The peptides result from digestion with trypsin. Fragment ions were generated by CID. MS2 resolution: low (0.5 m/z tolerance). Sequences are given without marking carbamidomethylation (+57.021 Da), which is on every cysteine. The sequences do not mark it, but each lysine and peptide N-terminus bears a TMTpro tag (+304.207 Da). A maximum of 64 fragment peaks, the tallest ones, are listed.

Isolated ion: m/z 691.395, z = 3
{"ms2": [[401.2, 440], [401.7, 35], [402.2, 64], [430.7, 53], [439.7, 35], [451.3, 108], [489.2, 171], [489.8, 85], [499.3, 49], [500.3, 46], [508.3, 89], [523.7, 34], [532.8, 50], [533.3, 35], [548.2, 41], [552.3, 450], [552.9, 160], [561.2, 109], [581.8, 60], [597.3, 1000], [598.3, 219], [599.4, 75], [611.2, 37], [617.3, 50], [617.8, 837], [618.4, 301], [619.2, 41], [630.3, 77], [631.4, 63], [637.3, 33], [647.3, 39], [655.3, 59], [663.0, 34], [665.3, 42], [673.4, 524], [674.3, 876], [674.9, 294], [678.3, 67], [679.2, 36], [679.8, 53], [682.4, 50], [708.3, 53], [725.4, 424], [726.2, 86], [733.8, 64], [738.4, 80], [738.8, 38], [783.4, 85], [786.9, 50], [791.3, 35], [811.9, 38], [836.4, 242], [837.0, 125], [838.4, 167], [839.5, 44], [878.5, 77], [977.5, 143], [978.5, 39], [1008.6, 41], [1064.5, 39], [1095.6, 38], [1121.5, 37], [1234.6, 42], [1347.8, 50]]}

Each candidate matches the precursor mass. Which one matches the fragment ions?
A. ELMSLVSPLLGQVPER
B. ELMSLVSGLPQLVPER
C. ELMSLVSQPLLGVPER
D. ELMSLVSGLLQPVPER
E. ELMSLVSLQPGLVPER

D
Matched b and y ion counts: 10 for A, 13 for B, 11 for C, 15 for D and 10 for E.

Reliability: very strong, 99%
Peak labels: [(401.2, "y3"), (489.2, "b6++"), (548.2, "y10++"), (552.3, "b8-H2O++"), (561.2, "b8++"), (597.3, "y5"), (598.3, "y5 13C"), (617.8, "b9++"), (665.3, "b10-H2O++"), (674.3, "b10++"), (678.3, "b3"), (679.2, "b3 13C"), (708.3, "y6-NH3"), (725.4, "y6"), (726.2, "y6 13C"), (738.4, "b11++"), (786.9, "b12++"), (836.4, "b13++"), (838.4, "y7"), (839.5, "y7 13C"), (878.5, "b5"), (977.5, "b6"), (978.5, "b6 13C"), (1008.6, "y9"), (1064.5, "b7"), (1095.6, "y10"), (1121.5, "b8"), (1234.6, "b9"), (1347.8, "b10")]